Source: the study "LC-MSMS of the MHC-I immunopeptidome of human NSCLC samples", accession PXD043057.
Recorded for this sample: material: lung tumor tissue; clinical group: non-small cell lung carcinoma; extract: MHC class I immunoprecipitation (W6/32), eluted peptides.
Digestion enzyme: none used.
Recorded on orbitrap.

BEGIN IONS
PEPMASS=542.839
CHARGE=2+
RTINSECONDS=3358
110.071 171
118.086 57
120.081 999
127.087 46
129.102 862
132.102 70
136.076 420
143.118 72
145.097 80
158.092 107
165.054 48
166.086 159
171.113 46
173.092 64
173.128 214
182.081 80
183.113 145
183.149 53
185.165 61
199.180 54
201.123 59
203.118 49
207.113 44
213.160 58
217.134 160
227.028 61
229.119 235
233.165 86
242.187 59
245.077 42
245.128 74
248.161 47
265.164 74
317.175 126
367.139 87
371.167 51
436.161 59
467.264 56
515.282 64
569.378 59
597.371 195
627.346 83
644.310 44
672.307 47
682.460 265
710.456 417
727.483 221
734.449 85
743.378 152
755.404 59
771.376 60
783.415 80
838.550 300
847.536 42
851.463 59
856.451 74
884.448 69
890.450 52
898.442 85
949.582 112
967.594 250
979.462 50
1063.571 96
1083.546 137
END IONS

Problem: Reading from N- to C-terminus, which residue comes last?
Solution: V = valine.

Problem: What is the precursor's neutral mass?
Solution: With 1.00728 as the proton mass, (m/z − 1.00728) × 2 = 1083.663 Da.

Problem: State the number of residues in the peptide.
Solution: A total of 9 residues.

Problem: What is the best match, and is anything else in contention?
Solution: VLRDILKEV - secure

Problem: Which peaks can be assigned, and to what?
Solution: 118.086 = y1; 213.160 = b2; 597.371 = b5; 710.456 = b6; 838.550 = b7; 967.594 = b8; 229.119 = y2-H2O; 467.264 = b4-NH3; 949.582 = b8-H2O; 185.165 = a2; 569.378 = a5; 682.460 = a6

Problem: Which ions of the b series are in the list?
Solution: b2, b5, b6, b7 and b8.

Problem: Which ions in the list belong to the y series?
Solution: y1.